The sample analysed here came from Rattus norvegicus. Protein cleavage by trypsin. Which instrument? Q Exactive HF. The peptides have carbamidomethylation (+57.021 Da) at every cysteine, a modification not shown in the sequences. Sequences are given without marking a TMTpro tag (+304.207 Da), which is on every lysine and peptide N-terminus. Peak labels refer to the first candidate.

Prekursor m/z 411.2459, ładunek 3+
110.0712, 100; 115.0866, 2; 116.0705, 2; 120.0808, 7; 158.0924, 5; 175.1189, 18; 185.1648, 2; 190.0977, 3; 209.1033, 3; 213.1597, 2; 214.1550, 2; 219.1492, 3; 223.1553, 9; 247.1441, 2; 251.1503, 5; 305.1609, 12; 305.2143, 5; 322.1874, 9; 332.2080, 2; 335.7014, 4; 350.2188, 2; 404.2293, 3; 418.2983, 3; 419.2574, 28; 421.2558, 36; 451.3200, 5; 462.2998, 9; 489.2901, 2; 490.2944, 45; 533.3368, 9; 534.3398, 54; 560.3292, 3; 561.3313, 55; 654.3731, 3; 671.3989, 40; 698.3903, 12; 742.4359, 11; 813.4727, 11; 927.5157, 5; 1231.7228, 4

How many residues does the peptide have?
It contains 8 residues.

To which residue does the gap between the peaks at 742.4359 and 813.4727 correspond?
The gap comes to 71.0368. The residue that fits is alanine (A), residue mass 71.0371.

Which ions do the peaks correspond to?
* 175.1189 = y1+
* 322.1874 = y2+
* 421.2558 = y3+
* 534.3398 = y4+
* 671.3989 = y5+
* 742.4359 = y6+
* 813.4727 = y7+
* 419.2574 = b1+
* 490.2944 = b2+
* 561.3313 = b3+
* 698.3903 = b4+
* 158.0924 = y1-NH3+
* 305.1609 = y2-NH3+
* 404.2293 = y3-NH3+
* 654.3731 = y5-NH3+
* 462.2998 = a2+
* 533.3368 = a3+
* 1231.7228 = prec+
* 185.1648 = internal IV-CO
* 209.1033 = internal AH
* 213.1597 = internal IV
* 219.1492 = internal VF-CO
* 223.1553 = internal HI-CO
* 247.1441 = internal VF
* 251.1503 = internal HI
* 350.2188 = internal HIV
* 110.0712 = Imm-H
* 120.0808 = Imm-F
* 305.2143 = whole tag

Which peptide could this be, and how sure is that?
NAAHIVFR, probability 99%

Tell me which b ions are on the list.
b1, b2, b3 and b4.

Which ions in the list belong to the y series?
y1, y2, y3, y4, y5, y6 and y7.

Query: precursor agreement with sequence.
Referenced to the computed m/z of 411.2459, the error is +0.1 ppm.